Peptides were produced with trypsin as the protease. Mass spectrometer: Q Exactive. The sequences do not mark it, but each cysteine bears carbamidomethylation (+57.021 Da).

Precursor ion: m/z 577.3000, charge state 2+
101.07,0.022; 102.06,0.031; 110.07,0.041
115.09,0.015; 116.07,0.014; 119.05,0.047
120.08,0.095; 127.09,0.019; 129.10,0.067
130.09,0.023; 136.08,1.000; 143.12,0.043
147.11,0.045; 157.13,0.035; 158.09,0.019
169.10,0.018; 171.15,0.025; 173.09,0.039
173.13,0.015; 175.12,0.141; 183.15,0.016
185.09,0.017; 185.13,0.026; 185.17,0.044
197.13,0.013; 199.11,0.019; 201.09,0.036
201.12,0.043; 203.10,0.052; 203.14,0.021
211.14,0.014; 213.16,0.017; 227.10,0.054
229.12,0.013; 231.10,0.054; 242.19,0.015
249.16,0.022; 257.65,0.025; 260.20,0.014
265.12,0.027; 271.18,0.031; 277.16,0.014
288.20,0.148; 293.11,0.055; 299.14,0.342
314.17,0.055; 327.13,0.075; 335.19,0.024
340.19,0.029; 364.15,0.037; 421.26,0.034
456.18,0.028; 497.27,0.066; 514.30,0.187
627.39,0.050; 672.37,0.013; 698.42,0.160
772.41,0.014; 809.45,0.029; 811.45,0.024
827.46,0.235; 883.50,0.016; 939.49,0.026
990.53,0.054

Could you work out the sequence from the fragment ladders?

From precursor m/z 577.3000 and charge 2+, the neutral mass comes to 1152.585 Da.

From the C-terminus, the y series, with water plus one proton (19.018) as its origin:
y1 175.12: +156.10 = R
y2 288.20: +113.08 = L/I
y4 514.30: +226.10 = a gap (could be E + P, in either order)
y5 627.39: +113.09 = L/I
y6 698.42: +71.03 = A
y7 827.46: +129.04 = E
y8 990.53: +163.07 = Y
Going from the last y ion to the whole peptide (MH+): 163.06 = Y

In the b series, reading runs from the N-terminus and begins at a proton (1.007):
b2 327.13: +326.12 = tentatively Y + Y
b3 456.18: +129.05 = E

These steps get as far as YYEAL[226.10]LR, leaving the gaps open. L = Leu or Ile.

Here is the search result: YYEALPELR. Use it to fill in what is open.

PE accounts for the 226.10 gap (calc. 226.095).
Whole peptide: calculated 1152.582 Da, measured 1152.585.

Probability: 99%
Peaks accounted for: Y immonium at 136.08, a2 at 299.14, y7 at 827.46, y4 at 514.30, y6 at 698.42, y2 at 288.20, y1 at 175.12, b2 at 327.13, y4-NH3 at 497.27, int(YE) at 293.11, int(EAL) at 314.17, int(PE) at 227.10, y8 at 990.53, y5 at 627.39, int(EA-CO) at 173.09, int(YEA) at 364.15, int(EA) at 201.09, int(AL-CO) at 157.13, y2-NH3 at 271.18, E immonium at 102.06, y7-H2O at 809.45, int(LPE) at 340.19, b3 at 456.18, int(YE-CO) at 265.12, int(AL) at 185.13, y4(2+) at 257.65, y1-NH3 at 158.09, int(PE-CO) at 199.11, int(LP-CO) at 183.15, int(LP) at 211.14